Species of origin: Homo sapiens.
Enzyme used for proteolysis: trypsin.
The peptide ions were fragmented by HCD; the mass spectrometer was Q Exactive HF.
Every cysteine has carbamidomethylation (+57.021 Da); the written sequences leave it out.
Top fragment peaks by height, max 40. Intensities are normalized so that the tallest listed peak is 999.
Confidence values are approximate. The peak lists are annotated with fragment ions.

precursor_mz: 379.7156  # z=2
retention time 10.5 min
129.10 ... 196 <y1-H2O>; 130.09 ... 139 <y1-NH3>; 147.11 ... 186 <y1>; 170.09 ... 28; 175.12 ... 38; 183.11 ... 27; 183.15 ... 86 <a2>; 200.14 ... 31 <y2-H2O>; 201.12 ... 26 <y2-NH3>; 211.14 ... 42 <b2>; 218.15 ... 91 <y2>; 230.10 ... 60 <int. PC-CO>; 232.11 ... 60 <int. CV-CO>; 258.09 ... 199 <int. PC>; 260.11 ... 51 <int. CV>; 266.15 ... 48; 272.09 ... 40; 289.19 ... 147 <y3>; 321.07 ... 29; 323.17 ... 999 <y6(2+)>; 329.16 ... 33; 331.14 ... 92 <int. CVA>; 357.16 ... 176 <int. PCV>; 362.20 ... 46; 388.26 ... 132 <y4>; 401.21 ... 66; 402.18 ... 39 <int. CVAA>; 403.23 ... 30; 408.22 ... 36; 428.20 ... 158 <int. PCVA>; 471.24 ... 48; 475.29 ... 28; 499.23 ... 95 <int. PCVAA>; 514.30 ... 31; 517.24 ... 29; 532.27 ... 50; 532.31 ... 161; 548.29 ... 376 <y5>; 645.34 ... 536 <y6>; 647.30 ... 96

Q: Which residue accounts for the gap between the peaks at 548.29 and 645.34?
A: The spacing comes out at 97.05. That corresponds to proline (P), residue mass 97.05.

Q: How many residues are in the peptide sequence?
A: 7 residues in total.

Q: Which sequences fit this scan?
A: {"LPCVAAK": 0.99}

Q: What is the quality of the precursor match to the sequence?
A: From the calculated m/z, 379.7151, an error of +1.3 ppm follows.